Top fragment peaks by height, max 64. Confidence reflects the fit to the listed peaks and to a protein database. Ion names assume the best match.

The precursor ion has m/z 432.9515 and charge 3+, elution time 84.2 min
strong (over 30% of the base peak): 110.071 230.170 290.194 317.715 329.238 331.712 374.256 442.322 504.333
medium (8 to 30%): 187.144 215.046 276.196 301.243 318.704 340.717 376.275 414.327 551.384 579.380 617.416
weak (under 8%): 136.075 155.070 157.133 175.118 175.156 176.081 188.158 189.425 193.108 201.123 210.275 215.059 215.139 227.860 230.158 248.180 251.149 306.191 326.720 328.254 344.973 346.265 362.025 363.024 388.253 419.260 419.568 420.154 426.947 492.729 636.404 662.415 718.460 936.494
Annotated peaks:
y1 +K(tmt): 376.28
y3 +AG: 504.33
y4 +L: 617.42
y5 +T: 718.46
b1 +(tmt)-V: 329.24
b2 +L: 442.32
b3 +H: 579.38
b3++: 290.19
b4++ +T: 340.72
y6-H2O++: 419.26
b4-H2O: 662.42
b4-H2O++: 331.71
b5-H2O++: 388.25
a1: 301.24
a2: 414.33
a3: 551.38
prec-H2O+++: 426.95
TL-CO internal: 187.14
TL internal: 215.14
LH internal: 251.15
immonium H: 110.07
tag ion: 230.17
Possible peptides:
#1 (tmt)-VLHTLAGK(tmt) - 98%
Modified residues: a TMT 6/10/11-plex tag on the N-terminus and a TMT 6/10/11-plex tag on K8
Formula: C54[13C]8H107N13[15N]2O14
Calculated monoisotopic mass: 1295.8331 Da
Error: -0.3 ppm
Share of listed intensity explained: 74%
Cleavages seen: 6 of 7
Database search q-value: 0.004

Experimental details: For digestion, trypsin was used.